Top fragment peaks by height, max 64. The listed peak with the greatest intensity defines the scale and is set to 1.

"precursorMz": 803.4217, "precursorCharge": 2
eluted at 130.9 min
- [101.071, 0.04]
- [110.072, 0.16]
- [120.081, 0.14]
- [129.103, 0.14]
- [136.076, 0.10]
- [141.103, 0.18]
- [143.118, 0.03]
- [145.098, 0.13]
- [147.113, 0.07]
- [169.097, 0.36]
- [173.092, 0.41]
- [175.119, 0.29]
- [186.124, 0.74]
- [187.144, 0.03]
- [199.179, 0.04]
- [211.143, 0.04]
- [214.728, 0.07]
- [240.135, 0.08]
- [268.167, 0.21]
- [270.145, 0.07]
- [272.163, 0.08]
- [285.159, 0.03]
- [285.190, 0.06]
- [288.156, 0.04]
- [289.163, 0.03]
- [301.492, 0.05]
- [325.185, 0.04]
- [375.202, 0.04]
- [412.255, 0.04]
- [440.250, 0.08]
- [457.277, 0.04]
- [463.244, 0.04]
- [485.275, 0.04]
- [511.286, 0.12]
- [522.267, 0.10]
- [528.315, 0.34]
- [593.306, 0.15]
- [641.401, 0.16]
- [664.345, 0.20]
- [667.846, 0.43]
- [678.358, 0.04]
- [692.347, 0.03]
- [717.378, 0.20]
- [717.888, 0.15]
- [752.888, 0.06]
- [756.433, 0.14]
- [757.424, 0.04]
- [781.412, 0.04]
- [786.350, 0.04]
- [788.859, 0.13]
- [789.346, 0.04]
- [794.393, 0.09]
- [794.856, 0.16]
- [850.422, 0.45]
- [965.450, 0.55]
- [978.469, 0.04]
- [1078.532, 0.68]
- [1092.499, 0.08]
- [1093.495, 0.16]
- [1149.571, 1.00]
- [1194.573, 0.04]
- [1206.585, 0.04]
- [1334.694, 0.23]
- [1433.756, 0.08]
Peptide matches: {"TAVK(cam)AIDWAAFAER": "fairly high, 90%"}
Modifications: carbamidomethylation on K4
Theoretical neutral mass: 1604.8311 Da
Precursor error: -1.4 ppm
Explained intensity: 61%
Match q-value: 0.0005
Protein match: ATP synthase subunit d, mitochondrial (ATP5H, E1C658)
Position in protein: 6-19
Neutral mass: 1604.829 Da
Order not fixed by the main ion series: T1-A2, A12-E13
Fragment annotation:
- [101.071, 0.04] (none)
- [110.072, 0.16] (none)
- [120.081, 0.14] (imm(F))
- [129.103, 0.14] (none)
- [136.076, 0.10] (none)
- [141.103, 0.18] (none)
- [143.118, 0.03] (none)
- [145.098, 0.13] (a2)
- [147.113, 0.07] (none)
- [169.097, 0.36] (none)
- [173.092, 0.41] (b2)
- [175.119, 0.29] (y1)
- [186.124, 0.74] (none)
- [187.144, 0.03] (none)
- [199.179, 0.04] (none)
- [211.143, 0.04] (none)
- [214.728, 0.07] (none)
- [240.135, 0.08] (none)
- [268.167, 0.21] (none)
- [270.145, 0.07] (none)
- [272.163, 0.08] (b3)
- [285.159, 0.03] (none)
- [285.190, 0.06] (none)
- [288.156, 0.04] (none)
- [289.163, 0.03] (none)
- [301.492, 0.05] (none)
- [325.185, 0.04] (none)
- [375.202, 0.04] (y3)
- [412.255, 0.04] (none)
- [440.250, 0.08] (b4-17)
- [457.277, 0.04] (b4)
- [463.244, 0.04] (b8-17^2)
- [485.275, 0.04] (int. K(cam)AID)
- [511.286, 0.12] (b5-17)
- [522.267, 0.10] (y4)
- [528.315, 0.34] (b5)
- [593.306, 0.15] (y5)
- [641.401, 0.16] (b6)
- [664.345, 0.20] (y6)
- [667.846, 0.43] (y11^2)
- [678.358, 0.04] (none)
- [692.347, 0.03] (none)
- [717.378, 0.20] (y12^2)
- [717.888, 0.15] (none)
- [752.888, 0.06] (none)
- [756.433, 0.14] (b7)
- [757.424, 0.04] (none)
- [781.412, 0.04] (none)
- [786.350, 0.04] (none)
- [788.859, 0.13] (none)
- [789.346, 0.04] (none)
- [794.393, 0.09] (none)
- [794.856, 0.16] (none)
- [850.422, 0.45] (y7)
- [965.450, 0.55] (y8)
- [978.469, 0.04] (none)
- [1078.532, 0.68] (y9)
- [1092.499, 0.08] (none)
- [1093.495, 0.16] (none)
- [1149.571, 1.00] (y10)
- [1194.573, 0.04] (none)
- [1206.585, 0.04] (none)
- [1334.694, 0.23] (y11)
- [1433.756, 0.08] (y12)

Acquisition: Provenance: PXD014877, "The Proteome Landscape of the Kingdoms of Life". Sample details: organism: Gallus gallus; fraction: high-pH fraction 7. The proteins underwent trypsin digestion. Recorded with HCD fragmentation (instrument: Q Exactive).